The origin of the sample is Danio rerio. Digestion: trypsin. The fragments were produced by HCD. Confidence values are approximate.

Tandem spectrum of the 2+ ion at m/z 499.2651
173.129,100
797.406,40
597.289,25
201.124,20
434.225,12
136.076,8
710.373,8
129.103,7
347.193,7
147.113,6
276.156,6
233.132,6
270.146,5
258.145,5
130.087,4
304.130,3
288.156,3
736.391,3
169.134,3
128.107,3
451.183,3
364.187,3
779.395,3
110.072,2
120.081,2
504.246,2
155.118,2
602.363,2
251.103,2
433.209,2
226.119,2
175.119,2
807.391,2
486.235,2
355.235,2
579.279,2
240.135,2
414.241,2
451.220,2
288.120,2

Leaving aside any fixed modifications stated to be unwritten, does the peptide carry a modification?
Negative.

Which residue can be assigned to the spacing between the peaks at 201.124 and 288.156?
Observed 87.032, residue mass 87.032, matched to serine (S).

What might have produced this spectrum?
SLSIYSAEK
Match confidence: 0.99

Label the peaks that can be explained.
129.103	y1-H2O+
130.087	y1-NH3+
136.076	Imm-Y
147.113	y1+
173.129	a2+
201.124	b2+
251.103	YS internal
258.145	y2-H2O+
270.146	b3-H2O+
276.156	y2+
288.120	SAE internal
288.156	b3+
347.193	y3+
364.187	SIY internal
434.225	y4+
451.183	YSAE internal
451.220	SIYS internal
579.279	y5-H2O+
597.289	y5+
710.373	y6+
779.395	y7-H2O+
797.406	y7+

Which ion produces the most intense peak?
The signal at m/z 173.129 is annotated a2+: the first 2 residues (SL), charge 1+, minus CO.

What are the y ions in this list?
y1, y2, y3, y4, y5, y6 and y7.